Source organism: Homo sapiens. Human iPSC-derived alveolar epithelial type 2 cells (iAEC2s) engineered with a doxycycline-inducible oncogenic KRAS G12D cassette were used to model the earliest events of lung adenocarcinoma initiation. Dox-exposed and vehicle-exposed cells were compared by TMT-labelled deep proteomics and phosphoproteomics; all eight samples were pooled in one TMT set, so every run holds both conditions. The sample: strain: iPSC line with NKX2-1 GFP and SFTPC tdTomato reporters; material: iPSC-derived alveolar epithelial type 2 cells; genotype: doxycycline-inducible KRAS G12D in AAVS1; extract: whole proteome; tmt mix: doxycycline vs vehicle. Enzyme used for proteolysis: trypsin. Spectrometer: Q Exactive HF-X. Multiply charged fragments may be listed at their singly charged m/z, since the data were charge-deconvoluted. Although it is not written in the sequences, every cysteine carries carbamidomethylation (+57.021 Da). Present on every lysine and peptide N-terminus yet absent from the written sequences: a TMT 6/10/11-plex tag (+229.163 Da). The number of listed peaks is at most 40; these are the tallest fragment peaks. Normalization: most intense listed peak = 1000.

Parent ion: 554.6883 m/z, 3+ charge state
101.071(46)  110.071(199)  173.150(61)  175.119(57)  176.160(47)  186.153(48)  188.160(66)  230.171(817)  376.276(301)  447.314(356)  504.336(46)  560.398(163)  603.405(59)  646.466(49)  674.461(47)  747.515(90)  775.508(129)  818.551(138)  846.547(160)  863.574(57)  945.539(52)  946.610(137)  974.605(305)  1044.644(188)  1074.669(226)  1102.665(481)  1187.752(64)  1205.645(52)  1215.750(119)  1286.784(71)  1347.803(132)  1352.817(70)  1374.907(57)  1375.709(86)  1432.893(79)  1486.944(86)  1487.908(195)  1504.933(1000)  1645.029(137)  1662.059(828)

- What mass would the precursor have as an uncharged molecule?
  1661.043 Da, calculated as (m/z − 1.00728) × 3.

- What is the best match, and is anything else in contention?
  SKTAQQIAK
Probability correct: 99%

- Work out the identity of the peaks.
  y1 at 376.28 | y2 at 447.31 | y3 at 560.40 | b2 at 674.46 | b3 at 775.51 | b4 at 846.55 | b5 at 974.61 | b6 at 1102.67 | b7 at 1215.75 | b8 at 1286.78 | a2 at 646.47 | a3 at 747.52 | a4 at 818.55 | a5 at 946.61 | a6 at 1074.67 | a7 at 1187.75 | parent at 1662.06 | immonium Q at 101.07 | tag ion at 230.17

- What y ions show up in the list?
  y1, y2 and y3.